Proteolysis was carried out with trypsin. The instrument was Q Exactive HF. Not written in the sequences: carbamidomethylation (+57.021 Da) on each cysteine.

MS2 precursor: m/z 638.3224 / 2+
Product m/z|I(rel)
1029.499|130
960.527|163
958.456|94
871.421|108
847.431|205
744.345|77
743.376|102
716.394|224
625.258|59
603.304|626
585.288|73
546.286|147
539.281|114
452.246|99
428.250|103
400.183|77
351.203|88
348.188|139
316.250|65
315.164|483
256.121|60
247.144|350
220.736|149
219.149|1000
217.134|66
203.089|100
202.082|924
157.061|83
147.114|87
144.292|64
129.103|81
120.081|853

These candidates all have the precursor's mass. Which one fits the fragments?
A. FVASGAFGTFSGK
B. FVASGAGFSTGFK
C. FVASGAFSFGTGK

B = FVASGAGFSTGFK.

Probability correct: 0.99
Explained peaks:
y1	147.114
y3	351.203
y4	452.246
y5	539.281
y7	743.376
y9	871.421
y10	958.456
y11	1029.499
b2	247.144
y1-H2O	129.103
a2	219.149
imm(F)	120.081
Apparently also in the isolation window: SNILMIGPTGSGK, charge 2, m/z 637.84; its peaks: b2 202.082, b3 315.164, y4 348.188, b4 428.250, y6 546.286, y7 603.304, y8 716.394, y9 847.431